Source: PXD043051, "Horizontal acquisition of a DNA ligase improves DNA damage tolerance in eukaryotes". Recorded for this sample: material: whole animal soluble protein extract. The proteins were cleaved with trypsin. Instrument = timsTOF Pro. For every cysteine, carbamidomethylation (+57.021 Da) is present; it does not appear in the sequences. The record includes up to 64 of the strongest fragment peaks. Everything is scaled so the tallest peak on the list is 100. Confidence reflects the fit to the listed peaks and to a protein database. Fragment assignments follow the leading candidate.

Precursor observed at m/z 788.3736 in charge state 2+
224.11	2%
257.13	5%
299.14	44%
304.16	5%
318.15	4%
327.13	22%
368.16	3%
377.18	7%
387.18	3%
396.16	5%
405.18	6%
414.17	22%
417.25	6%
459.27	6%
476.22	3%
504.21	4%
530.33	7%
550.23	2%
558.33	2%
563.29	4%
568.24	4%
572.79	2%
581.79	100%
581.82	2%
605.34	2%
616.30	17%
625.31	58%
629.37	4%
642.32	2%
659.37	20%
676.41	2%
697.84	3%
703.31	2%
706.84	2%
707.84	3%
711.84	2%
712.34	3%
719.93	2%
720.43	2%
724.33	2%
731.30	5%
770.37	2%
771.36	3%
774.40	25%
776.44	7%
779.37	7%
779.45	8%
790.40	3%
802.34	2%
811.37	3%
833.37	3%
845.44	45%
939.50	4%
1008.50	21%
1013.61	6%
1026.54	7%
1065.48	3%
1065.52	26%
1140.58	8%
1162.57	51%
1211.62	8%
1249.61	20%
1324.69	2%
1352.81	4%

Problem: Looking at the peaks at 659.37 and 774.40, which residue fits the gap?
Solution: The separation is 115.03, consistent with aspartate (D) at residue mass 115.03.

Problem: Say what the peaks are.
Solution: 304.16 (y2+ +ER) | 417.25 (y3+ +L) | 530.33 (y4+ +L) | 659.37 (y5+ +E) | 774.40 (y6+ +D) | 845.44 (y7+ +A) | 1008.50 (y8+ +Y) | 1065.52 (y9+ +G) | 1162.57 (y10+ +P) | 581.79 (y10++) | 1249.61 (y11+ +S) | 625.31 (y11++) | 706.84 (y12++ +Y) | 327.13 (b2+ +YY) | 414.17 (b3+ +S) | 568.24 (b5+ +PG) | 731.30 (b6+ +Y) | 802.34 (b7+ +A) | 572.79 (y10-H2O++) | 616.30 (y11-H2O++) | 697.84 (y12-H2O++) | 396.16 (b3-H2O+) | 550.23 (b5-H2O+) | 299.14 (a2+) | 703.31 (a6+) | 779.37 (parent-H2O++) | 318.15 (internal-PGY) | 405.18 (internal-YSPG) | 504.21 (internal-PGYAD)

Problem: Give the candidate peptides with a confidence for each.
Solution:
#1 YYSPGYADELLER | firm, 99%